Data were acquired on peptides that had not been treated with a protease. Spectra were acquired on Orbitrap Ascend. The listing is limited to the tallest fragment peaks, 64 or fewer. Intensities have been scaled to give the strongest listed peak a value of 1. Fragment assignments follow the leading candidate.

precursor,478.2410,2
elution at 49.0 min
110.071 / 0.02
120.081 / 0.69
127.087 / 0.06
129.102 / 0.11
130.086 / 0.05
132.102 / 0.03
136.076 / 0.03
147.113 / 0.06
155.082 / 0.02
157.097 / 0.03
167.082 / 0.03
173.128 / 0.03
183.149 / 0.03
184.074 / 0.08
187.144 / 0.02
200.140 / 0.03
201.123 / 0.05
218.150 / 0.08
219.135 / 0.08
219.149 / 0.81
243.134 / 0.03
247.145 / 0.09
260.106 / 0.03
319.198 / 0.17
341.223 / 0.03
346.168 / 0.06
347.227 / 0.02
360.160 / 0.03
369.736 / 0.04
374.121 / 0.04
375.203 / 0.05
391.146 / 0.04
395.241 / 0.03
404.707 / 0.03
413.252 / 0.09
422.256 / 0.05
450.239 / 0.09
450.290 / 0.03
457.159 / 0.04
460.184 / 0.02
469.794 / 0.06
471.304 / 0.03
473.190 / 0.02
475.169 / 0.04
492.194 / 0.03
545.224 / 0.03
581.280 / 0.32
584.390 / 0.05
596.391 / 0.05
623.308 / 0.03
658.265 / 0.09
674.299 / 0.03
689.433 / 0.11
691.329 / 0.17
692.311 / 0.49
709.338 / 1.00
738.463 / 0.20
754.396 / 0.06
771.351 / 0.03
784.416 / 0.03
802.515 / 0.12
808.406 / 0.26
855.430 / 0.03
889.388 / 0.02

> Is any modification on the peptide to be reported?
Negative.

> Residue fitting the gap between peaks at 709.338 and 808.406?
With a residue mass of 99.068, valine (V) matches the gap of 99.068.

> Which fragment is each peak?
  147.11 y1 +K
  218.15 y2 +A
  319.20 y3 +T
  450.24 y4 +M
  581.28 y5 +M
  709.34 y6 +Q
  808.41 y7 +V
  404.71 y7++
  247.15 b2 +FV
  375.20 b3 +Q
  129.10 y1-H2O
  130.09 y1-NH3
  200.14 y2-H2O
  201.12 y2-NH3
  691.33 y6-H2O
  692.31 y6-NH3
  346.17 y6-H2O++
  219.15 a2
  260.11 internal QM
  391.15 internal QMM
  492.19 internal QMMT
  120.08 imm(F)

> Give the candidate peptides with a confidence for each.
- FVQMMTAK [99%]
Probably mixed in: GPLSRVKSL/2 at m/z 478.80, with y1 132.10, b2 155.08, y2 219.14, y3 347.23, y6 689.43, b7 738.46, y7 802.52